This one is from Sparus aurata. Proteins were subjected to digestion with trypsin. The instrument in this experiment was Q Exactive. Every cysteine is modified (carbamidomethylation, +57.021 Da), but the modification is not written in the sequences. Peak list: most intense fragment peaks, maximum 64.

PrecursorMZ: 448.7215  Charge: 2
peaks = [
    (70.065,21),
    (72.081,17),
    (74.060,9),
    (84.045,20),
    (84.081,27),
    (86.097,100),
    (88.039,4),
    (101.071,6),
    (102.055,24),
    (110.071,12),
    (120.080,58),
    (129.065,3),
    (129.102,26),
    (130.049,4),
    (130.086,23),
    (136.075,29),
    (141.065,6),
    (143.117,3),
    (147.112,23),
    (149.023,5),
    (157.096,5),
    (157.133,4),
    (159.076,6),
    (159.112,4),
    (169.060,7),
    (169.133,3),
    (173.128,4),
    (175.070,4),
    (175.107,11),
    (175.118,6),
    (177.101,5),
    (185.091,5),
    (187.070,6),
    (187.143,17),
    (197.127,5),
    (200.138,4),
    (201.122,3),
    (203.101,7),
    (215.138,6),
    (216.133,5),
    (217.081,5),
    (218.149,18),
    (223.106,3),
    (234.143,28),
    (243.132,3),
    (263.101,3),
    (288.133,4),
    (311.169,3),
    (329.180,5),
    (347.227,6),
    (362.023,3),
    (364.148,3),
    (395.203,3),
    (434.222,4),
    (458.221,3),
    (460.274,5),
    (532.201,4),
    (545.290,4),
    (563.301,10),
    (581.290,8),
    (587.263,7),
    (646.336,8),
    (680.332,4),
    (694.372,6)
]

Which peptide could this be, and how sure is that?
{"EGFDTISK": 0.99}

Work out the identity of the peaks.
147.112 → y1
234.143 → y2
347.227 → y3
563.301 → y5
187.070 → b2
129.102 → y1-H2O
130.086 → y1-NH3
216.133 → y2-H2O
545.290 → y5-H2O
169.060 → b2-H2O
532.201 → b5-H2O
102.055 → a1
159.076 → a2
173.128 → IS-CO internal
187.143 → TI-CO internal
197.127 → TI-H2O internal
201.122 → IS internal
215.138 → TI internal
217.081 → DT internal
263.101 → FD internal
364.148 → FDT internal
74.060 → imm T
84.045 → imm E-H2O
84.081 → imm K-NH3
86.097 → imm L/I
88.039 → imm D
120.080 → imm F

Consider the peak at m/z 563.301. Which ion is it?
m/z 563.301 is identified as y5, representing the last 5 residues (DTISK), charge 1+.

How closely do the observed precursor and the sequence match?
Theory gives m/z 448.7216; the error is then -0.3 ppm.

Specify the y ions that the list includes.
y1, y2, y3 and y5.

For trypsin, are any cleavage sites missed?
No missed cleavages.